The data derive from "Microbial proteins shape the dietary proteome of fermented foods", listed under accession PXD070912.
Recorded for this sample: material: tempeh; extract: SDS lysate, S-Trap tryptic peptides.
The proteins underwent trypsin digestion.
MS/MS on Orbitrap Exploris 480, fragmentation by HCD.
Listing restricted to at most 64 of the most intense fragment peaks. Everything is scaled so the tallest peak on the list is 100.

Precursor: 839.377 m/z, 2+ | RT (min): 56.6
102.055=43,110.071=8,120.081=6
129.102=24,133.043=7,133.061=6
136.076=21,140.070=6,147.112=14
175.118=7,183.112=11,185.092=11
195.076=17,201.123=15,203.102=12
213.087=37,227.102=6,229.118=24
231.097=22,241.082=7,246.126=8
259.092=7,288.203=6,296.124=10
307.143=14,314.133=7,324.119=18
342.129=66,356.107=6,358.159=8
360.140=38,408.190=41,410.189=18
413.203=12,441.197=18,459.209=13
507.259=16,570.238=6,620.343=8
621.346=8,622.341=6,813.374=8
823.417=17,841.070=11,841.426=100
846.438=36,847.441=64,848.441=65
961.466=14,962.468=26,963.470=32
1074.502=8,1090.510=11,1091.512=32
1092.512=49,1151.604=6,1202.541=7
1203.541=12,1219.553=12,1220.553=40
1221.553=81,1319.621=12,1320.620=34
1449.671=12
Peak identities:
147.11  y1
307.14  y2
408.19  y3
507.26  y4
620.34  y5
846.44  y7
961.47  y8
1090.51  y9
1219.55  y10
231.10  b2
360.14  b3
459.21  b4
129.10  y1-H2O
213.09  b2-H2O
342.13  b3-H2O
441.20  b4-H2O
570.24  b5-H2O
102.06  a1
203.10  a2
358.16  EVE internal
133.04  Imm-C(cam)
Call: ETEVEEDPELVTC(+57.02)K [99%]
Modified residues: carbamidomethylation on C13 | Molecular formula: C69H112N16O30S | Calculated monoisotopic mass: 1676.7451 Da | Share of listed intensity explained: 35% | Bond coverage: 11 of 13 | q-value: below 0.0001 | Observed mass: 1676.739 Da | Residues the ladder does not order: E1-T2, P8-E9